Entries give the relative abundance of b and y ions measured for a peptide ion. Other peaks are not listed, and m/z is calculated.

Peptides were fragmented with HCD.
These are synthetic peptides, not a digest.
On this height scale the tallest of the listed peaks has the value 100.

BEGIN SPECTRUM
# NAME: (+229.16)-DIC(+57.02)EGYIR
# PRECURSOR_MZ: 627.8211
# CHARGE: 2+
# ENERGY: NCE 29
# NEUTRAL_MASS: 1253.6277
m/z,I(rel) %,Annotation
175.119,88,y1
288.203,6,y2
345.197,48,b1
458.281,19,b2
508.288,80,y4
618.312,20,b3
637.330,8,y5
747.354,67,b4
797.361,21,y6
804.376,49,b5
910.445,43,y7
967.439,100,b6
1080.523,44,b7
END SPECTRUM

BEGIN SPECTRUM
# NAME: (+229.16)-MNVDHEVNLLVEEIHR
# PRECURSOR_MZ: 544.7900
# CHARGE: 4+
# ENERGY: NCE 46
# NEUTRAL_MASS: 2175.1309
m/z,I(rel) %,Annotation
156.593,3,y2^2
175.119,33,y1
312.178,11,y2
361.211,5,b1
391.711,2,y6^2
413.708,74,b5^2
425.262,14,y3
475.254,11,b2
478.229,100,b6^2
527.763,26,b7^2
554.305,15,y4
574.322,8,b3
584.785,37,b8^2
641.327,7,b9^2
683.347,24,y5
689.349,77,b4
782.416,19,y6
826.408,9,b5
895.500,2,y7
955.451,4,b6
END SPECTRUM

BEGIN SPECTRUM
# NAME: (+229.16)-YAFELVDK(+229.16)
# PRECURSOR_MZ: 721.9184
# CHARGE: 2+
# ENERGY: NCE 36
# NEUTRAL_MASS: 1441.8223
m/z,I(rel) %,Annotation
376.276,100,y1
393.234,52,b1
464.271,45,b2
491.303,36,y2
590.371,32,y3
611.339,27,b3
703.455,34,y4
740.382,61,b4
832.498,19,y5
853.466,42,b5
952.534,26,b6
979.566,29,y6
1050.603,37,y7
1067.561,50,b7
END SPECTRUM

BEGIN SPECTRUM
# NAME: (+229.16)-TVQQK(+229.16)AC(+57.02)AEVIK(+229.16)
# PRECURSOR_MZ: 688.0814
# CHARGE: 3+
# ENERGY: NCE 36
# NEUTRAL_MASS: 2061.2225
m/z,I(rel) %,Annotation
331.218,46,b1
376.276,85,y1
430.286,32,b2
489.360,54,y2
522.334,43,b5^2
557.853,34,b6^2
558.345,44,b3
588.428,43,y3
637.868,47,b7^2
673.387,44,b8^2
686.403,16,b4
717.471,28,y4
737.908,100,b9^2
752.950,19,y9^2
787.442,66,b10^2
788.508,32,y5
816.979,34,y10^2
843.984,36,b11^2
866.513,37,y11^2
948.539,29,y6
1019.576,34,y7
1043.661,4,b5
1114.698,4,b6
1274.729,2,b7
1345.766,3,b8
1376.834,2,y8
1474.809,8,b9
1504.892,2,y9
1573.877,5,b10
1686.961,2,b11
END SPECTRUM

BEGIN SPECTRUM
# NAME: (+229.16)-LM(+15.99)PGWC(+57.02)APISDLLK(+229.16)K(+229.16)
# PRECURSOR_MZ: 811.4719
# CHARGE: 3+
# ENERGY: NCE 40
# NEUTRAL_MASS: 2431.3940
m/z,I(rel) %,Annotation
343.254,100,b1
367.270,7,y2^2
376.276,86,y1
423.812,10,y3^2
480.355,61,y4^2
490.290,39,b2
537.868,6,y5^2
581.384,17,y6^2
644.364,17,b4
686.452,41,y8^2
721.971,16,y9^2
733.534,34,y2
801.986,13,y10^2
830.443,12,b5
846.618,20,y3
895.026,8,y11^2
923.537,5,y12^2
959.702,23,y4
972.063,21,y13^2
990.474,9,b6
1061.511,13,b7
1074.729,15,y5
1161.761,28,y6
1274.845,7,y7
1371.898,40,y8
1442.935,10,y9
1602.965,6,y10
END SPECTRUM

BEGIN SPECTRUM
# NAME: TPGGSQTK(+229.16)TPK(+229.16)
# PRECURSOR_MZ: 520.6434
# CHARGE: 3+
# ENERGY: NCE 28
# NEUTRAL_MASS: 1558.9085
m/z,I(rel) %,Annotation
199.108,13,b2
237.168,3,y2^2
256.129,3,b3
313.151,4,b4
376.276,6,y1
400.183,1,b5
466.321,15,y4^2
473.328,54,y2
493.777,13,b8^2
516.845,28,y5^2
528.241,1,b6
544.301,15,b9^2
574.376,14,y3
580.874,17,y6^2
624.390,18,y7^2
652.901,28,y8^2
681.411,100,y9^2
729.938,13,y10^2
END SPECTRUM

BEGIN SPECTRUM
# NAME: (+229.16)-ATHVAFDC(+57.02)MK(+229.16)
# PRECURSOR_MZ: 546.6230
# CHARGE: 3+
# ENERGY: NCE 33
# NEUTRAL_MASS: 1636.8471
m/z,I(rel) %,Annotation
270.161,82,b3^2
301.207,3,b1
319.695,60,b4^2
334.177,6,y3^2
355.213,67,b5^2
376.276,44,y1
402.255,15,b2
428.748,7,b6^2
465.225,2,y5^2
486.261,30,b7^2
500.743,2,y6^2
507.316,38,y2
539.314,100,b3
566.276,6,b8^2
638.382,16,b4
667.347,46,y3
709.419,12,b5
782.374,42,y4
929.442,36,y5
971.515,3,b7
1000.479,25,y6
1099.548,2,y7
END SPECTRUM

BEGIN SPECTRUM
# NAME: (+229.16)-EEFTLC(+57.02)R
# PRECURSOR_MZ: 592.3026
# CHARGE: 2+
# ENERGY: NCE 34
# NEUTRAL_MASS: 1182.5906
m/z,I(rel) %,Annotation
175.119,100,y1
335.150,11,y2
359.213,41,b1
448.234,8,y3
488.255,50,b2
549.281,10,y4
635.324,45,b3
696.350,35,y5
736.371,82,b4
825.392,30,y6
849.456,45,b5
1009.486,18,b6
END SPECTRUM

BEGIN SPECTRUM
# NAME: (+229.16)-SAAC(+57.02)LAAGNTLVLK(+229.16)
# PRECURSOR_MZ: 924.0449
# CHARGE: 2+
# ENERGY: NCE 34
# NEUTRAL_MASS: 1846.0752
m/z,I(rel) %,Annotation
317.202,32,b1
376.276,100,y1
388.239,44,b2
459.276,43,b3
489.360,81,y2
588.428,42,y3
619.307,70,b4
701.512,17,y4
732.391,54,b5
802.560,15,y5
803.428,67,b6
874.465,39,b7
916.603,10,y6
931.487,15,b8
973.624,32,y7
1044.661,26,y8
1045.530,9,b9
1115.699,21,y9
1146.578,13,b10
1228.783,8,y10
1259.661,13,b11
1358.730,12,b12
1388.813,6,y11
1459.850,4,y12
1471.814,5,b13
1530.888,3,y13
END SPECTRUM

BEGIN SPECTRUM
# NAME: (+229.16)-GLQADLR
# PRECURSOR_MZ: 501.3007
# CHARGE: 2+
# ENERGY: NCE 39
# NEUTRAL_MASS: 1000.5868
m/z,I(rel) %,Annotation
175.119,41,y1
287.192,9,b1
288.203,100,y2
400.276,12,b2
403.230,2,y3
474.267,2,y4
528.334,17,b3
599.371,7,b4
602.326,2,y5
714.398,54,b5
715.410,17,y6
827.482,4,b6
END SPECTRUM